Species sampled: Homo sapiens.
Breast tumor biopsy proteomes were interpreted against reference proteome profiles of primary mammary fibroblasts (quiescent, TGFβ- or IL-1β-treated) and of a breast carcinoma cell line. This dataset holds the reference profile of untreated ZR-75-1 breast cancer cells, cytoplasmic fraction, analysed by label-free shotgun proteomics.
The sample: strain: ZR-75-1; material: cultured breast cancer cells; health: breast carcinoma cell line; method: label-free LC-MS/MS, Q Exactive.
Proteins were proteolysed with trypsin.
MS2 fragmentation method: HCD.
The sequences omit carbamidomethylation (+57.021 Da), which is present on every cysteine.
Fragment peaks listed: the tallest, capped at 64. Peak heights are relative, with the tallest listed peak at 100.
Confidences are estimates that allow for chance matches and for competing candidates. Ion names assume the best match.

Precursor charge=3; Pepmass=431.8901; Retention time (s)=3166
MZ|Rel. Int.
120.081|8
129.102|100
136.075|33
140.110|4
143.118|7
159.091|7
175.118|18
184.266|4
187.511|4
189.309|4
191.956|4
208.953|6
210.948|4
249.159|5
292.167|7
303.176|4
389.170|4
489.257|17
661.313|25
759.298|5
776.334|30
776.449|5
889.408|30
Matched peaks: y1 +R at 175.118, y2 +Q at 303.176, y3 +W at 489.257, y5 +GD at 661.313, y6 +N(+0.98) at 776.334, y7 +I at 889.408, y6-NH3 at 759.298, a2 at 249.159, int YK at 292.167, imm Y at 136.075, imm W at 159.091
Leading candidate: LYKIN(+0.98)GDWQR [very high, 99%]
Modified residues: deamidation on N5; Chemical formula: C59H88N16O17; Share of listed intensity explained: 54%; Cleavages seen: 6 of 9; Precursor neutral mass: 1292.648 Da; Residues whose order the peaks leave open: L1-K3, G6-D7